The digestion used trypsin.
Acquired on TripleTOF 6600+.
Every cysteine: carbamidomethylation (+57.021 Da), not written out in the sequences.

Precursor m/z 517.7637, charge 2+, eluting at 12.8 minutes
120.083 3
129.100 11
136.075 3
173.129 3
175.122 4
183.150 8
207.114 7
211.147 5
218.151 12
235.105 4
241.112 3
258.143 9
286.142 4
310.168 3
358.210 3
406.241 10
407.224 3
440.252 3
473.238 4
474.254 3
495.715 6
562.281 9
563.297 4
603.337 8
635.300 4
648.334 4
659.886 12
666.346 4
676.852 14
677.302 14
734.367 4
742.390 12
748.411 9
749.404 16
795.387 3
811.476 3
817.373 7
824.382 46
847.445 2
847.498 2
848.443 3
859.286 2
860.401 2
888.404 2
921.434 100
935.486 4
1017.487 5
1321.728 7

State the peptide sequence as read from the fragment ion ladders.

The uncharged mass of the precursor at m/z 517.7637 (2+) is 1033.513 Da.

Take water plus a proton (19.018) as the start and read the y series from the C-terminus:
y2 218.151: +199.133 = possibly A + K (order not shown)
y? 562.281: +344.130 = an unread stretch
y? 677.302: +115.021 = D
y? 824.382: +147.080 = F
y? 921.434: +97.052 = P
Remainder from the last y ion to MH+: 113.09 = L/I

b series read N-terminus first; origin at a proton (1.007):
b2 211.147: +210.140 = possibly L/I + P (order not shown)
b3 358.210: +147.063 = F
b4 473.238: +115.028 = D
b? 817.373: +344.135 = an unread stretch
b? 888.404: +71.031 = A
Final b -> MH+ less water: 128.11 = K

So far the sequence reads LPFD[344.135]AK, with masses in place of the unread parts. Each L may be isoleucine.

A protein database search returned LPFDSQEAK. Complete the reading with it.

- SQE: calculated 344.133, observed 344.135
Its calculated mass is 1033.508 Da, and the precursor gives 1033.513.

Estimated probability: 98%
Labelled peaks:
218.15  y2
562.28  y5
677.30  y6
824.38  y7
921.43  y8
211.15  b2
358.21  b3
473.24  b4
817.37  b7
888.40  b8
183.15  a2
120.08  imm F